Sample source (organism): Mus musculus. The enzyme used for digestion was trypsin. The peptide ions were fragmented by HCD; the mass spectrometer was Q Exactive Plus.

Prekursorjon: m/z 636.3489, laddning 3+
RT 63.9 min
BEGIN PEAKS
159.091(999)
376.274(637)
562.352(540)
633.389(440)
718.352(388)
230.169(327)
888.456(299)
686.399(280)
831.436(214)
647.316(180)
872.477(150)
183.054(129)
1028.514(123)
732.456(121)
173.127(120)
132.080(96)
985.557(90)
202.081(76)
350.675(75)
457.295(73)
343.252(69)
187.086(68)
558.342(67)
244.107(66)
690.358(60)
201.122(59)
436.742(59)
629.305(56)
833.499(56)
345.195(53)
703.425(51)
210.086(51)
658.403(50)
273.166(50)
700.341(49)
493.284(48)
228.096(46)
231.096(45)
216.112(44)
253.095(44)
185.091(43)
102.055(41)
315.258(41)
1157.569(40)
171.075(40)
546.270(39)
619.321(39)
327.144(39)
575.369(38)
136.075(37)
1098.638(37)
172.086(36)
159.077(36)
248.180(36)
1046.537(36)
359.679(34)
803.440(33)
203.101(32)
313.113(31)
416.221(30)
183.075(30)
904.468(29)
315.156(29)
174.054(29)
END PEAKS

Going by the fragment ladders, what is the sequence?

The precursor at m/z 636.3489 with charge 3+ has a neutral mass of 1906.025 Da.

y ladder, starting at 19.018 for water plus a proton, read from the C-terminus:
y1 376.274: +357.256 = K(+229.16)
y2 562.352: +186.078 = W
y3 633.389: +71.037 = A
y4 732.456: +99.067 = V
y5 833.499: +101.043 = T
Last y ion to whole peptide (MH+): 1073.53 = a gap, not read here

b series, N-terminal end first, starting from the mass of a proton (1.007):
b1 345.195: +344.188 = D with the terminal +229.16
b? 546.270: +201.075 = a gap (could be N + S, in either order)
b? 647.316: +101.046 = T
b? 718.352: +71.036 = A
b? 831.436: +113.084 = L/I
b? 888.456: +57.020 = G

Across the two ladders, b 888.456 to the complement of y 833.499: 186.08 = W

Putting the steps together: [+229.1629]-D[gap 201.075]TALGWTVAWK[+229.1629]. This is not a full sequence. I and L are not distinguished.

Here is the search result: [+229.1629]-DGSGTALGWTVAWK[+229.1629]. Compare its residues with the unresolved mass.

201.075: GSG, 201.075 by calculation
Its calculated mass is 1906.035 Da, and the precursor gives 1906.025.

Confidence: 0.99
Ions assigned:
* 159.08 = internal GT
* 159.09 = Imm-W
* 173.13 = internal TV-CO
* 201.12 = internal TV
* 202.08 = internal GSG
* 216.11 = internal GW-CO
* 230.17 = cleaved tag
* 244.11 = internal GW
* 273.17 = y2-NH3(2+)
* 345.20 = b1
* 376.27 = y1
* 546.27 = b4
* 562.35 = y2
* 619.32 = a5
* 629.31 = b5-H2O
* 633.39 = y3
* 647.32 = b5
* 690.36 = a6
* 700.34 = b6-H2O
* 718.35 = b6
* 732.46 = y4
* 803.44 = a7
* 831.44 = b7
* 833.50 = y5
* 888.46 = b8
* 1157.57 = b10-H2O